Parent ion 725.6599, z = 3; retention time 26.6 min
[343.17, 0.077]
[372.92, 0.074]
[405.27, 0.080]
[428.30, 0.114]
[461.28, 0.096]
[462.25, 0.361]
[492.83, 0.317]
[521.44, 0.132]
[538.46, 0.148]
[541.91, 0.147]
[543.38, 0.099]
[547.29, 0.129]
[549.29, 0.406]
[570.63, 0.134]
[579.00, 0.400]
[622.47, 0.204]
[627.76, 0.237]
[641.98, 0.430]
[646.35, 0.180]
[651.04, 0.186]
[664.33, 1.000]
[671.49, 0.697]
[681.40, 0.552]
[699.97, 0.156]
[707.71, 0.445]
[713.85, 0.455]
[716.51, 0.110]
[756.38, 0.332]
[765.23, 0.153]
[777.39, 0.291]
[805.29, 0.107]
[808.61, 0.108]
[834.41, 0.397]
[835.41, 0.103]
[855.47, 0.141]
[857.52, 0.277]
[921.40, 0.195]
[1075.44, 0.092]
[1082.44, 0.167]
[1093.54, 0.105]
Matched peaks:
mz,ion
343.17,b1
405.27,y3
461.28,y9++
462.25,y4
538.46,y11-H2O++
541.91,b7++
543.38,b3
547.29,y11++
549.29,y5
579.00,b9-H3PO4++
622.47,b10-H3PO4++
627.76,b9++
646.35,y6-H2O
651.04,b11-H3PO4++
664.33,y6
671.49,b10++
699.97,b11++
707.71,b12-H3PO4++
756.38,b12++
765.23,b13-H3PO4++
777.39,y7
808.61,b14-H3PO4++
834.41,y8
835.41,y8 M+1
855.47,b6-H3PO4
857.52,b14++
921.40,y9
1075.44,y11-H2O
1082.44,b7
1093.54,y11
Interpretation: [TMT6plex]-LSLDS[Phospho]QEGDSGLDSGTER (confidence 0.80); or [TMT6plex]-LS[Phospho]LDSQEGDSGLDSGTER (confidence 0.15)
The peaks do not settle the modification site.
Source protein: Rho guanine nucleotide exchange factor 11 (ARHGEF11, O15085)
Protein's organism: Homo sapiens

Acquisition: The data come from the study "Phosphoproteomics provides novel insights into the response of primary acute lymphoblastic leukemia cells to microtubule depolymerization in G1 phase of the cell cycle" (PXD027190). Taxonomy: Homo sapiens. Conditions of this sample: strain: ALL-5 primary acute lymphoblastic leukemia cells; material: cells (G1 phase, elutriated); health: acute lymphoblastic leukemia; medium: Iscove's Modified Dulbecco's Medium with supplements; extract: phosphopeptide enriched (TiO2 and Fe-NTA). Proteolysis: trypsin. Measured on Orbitrap Fusion Lumos. Low-resolution MS/MS; allow 0.5 m/z on fragment masses.